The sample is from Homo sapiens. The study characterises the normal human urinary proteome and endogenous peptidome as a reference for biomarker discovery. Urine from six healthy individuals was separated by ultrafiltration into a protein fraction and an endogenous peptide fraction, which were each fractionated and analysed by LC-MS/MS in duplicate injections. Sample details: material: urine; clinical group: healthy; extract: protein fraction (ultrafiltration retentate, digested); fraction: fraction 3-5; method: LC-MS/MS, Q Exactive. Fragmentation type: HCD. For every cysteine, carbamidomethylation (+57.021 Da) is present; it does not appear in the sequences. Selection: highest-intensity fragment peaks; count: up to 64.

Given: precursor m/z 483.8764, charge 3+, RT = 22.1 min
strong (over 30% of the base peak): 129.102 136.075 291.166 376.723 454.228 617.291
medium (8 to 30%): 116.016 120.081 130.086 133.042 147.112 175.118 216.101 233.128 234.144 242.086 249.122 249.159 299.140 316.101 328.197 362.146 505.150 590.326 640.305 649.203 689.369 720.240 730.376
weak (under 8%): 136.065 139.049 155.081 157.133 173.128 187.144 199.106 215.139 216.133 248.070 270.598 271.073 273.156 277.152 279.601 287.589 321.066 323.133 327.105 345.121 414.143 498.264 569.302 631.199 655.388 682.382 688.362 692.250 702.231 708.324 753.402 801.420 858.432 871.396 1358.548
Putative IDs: {"PSCCSGALYYGSK": "99%"}
Modifications: only the fixed ones
Molecular formula: C61H92N16O21S2
Precursor mass error: +0.6 ppm
Intensity explained: 59%
Bonds covered: 10 of 12
Source protein: Inter-alpha-trypsin inhibitor heavy chain H2 (ITIH2, P19823)
Observed mass: 1448.607 Da
Order taken from the database: P1-C3
Labelled peaks:
129.102: y1-H2O+
130.086: y1-NH3+
133.042: immonium C(cam)
136.075: immonium Y
147.112: y1+
216.133: y2-H2O+
234.144: y2+
248.070: SC internal
249.159: LY-CO internal
273.156: y3-H2O+
277.152: LY internal
291.166: y3+
321.066: CC internal
345.121: b3+
454.228: y4+
505.150: b4+
617.291: y5+
631.199: b6-H2O+
649.203: b6+
692.250: a7+
702.231: b7-H2O+
720.240: b7+
730.376: y6+
858.432: y8+